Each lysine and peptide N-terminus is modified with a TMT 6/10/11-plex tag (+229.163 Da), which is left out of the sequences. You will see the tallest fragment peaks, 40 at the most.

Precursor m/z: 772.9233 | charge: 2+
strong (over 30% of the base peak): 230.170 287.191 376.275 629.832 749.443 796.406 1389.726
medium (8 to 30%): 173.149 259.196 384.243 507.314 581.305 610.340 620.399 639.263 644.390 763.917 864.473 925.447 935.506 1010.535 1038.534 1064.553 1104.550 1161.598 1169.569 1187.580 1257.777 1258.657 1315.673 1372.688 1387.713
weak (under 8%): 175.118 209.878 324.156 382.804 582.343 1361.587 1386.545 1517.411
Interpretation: GPPEADELMK
Match confidence: 99%
PTMs: only the fixed ones; Theoretical neutral mass: 1543.8322 Da; Error: -0.1 ppm; Share of listed intensity explained: 76%; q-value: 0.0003; Measured neutral mass: 1543.832 Da; Stretches of unproven order: none
Fragment ions:
  230.170 cleaved tag
  259.196 a1
  287.191 b1
  324.156 int(PPE)
  376.275 y1
  384.243 b2
  507.314 y2
  581.305 y8++
  582.343 a4
  610.340 b4
  620.399 y3
  629.832 y9++
  639.263 int(PPEADE)
  749.443 y4
  763.917 prec-H2O++
  796.406 b6
  864.473 y5
  925.447 b7
  935.506 y6
  1010.535 a8
  1038.534 b8
  1064.553 y7
  1161.598 y8
  1169.569 b9
  1258.657 y9

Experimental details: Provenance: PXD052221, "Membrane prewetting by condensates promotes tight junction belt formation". The sample is from Canis lupus familiaris. Sample conditions: strain: MDCK-II. Protease used: trypsin. MS/MS acquired on Orbitrap Fusion Lumos.